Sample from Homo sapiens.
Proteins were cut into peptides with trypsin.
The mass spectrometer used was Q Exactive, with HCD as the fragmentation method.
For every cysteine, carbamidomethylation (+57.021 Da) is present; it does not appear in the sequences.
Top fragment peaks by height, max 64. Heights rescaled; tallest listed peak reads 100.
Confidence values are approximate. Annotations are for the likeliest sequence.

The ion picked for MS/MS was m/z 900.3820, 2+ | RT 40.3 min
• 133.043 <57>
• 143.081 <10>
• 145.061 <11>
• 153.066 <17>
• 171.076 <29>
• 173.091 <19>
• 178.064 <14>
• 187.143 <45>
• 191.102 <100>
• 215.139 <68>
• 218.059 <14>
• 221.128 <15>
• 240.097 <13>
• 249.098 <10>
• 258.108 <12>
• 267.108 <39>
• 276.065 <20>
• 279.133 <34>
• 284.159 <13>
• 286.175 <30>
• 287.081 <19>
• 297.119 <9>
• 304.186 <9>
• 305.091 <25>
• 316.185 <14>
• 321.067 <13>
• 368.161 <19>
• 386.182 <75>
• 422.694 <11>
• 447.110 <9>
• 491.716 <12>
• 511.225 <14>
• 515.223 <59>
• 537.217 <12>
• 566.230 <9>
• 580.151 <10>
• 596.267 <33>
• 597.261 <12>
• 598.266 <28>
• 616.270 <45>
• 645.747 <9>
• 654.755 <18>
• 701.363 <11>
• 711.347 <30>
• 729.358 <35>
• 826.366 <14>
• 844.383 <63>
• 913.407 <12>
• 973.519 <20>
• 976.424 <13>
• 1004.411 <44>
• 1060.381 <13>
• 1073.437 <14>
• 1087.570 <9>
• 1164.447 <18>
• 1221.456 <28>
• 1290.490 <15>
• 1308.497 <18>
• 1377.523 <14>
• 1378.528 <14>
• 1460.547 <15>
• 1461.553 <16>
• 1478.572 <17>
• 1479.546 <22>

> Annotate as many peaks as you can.
  191.102 y2
  304.186 y3
  386.182 b3
  515.223 b4
  616.270 b5
  729.358 b6
  844.383 b7
  1004.411 b8
  1164.447 b9
  1221.456 b10
  1308.497 b11
  654.755 b11 2+
  173.091 y2-H2O
  286.175 y3-H2O
  598.266 b5-H2O
  711.347 b6-H2O
  826.366 b7-H2O
  1290.490 b11-H2O
  645.747 b11-H2O 2+
  1377.523 b12-H2O
  1478.572 b13-H2O
  221.128 a2
  701.363 a6
  976.424 a8
  145.061 int GS
  187.143 int TL-CO
  215.139 int TL
  218.059 int CG
  249.098 int HE-H2O
  267.108 int HE
  276.065 int DC
  287.081 int CGS-H2O
  305.091 int CGS
  316.185 int TLT
  321.067 int CC
  133.043 imm. C(cam)
  1378.528 b12-H2O isotope

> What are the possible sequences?
1. TFHETLDCCGSSTLTA [99%]

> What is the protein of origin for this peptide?
CD81 antigen (CD81, P60033), residues 149 to 164.

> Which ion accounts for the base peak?
m/z: 191.102 | Ion: y2 | Description: the last 2 residues (TA), charge 1+

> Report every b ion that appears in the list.
b3, b4, b5, b6, b7, b8, b9, b10 and b11.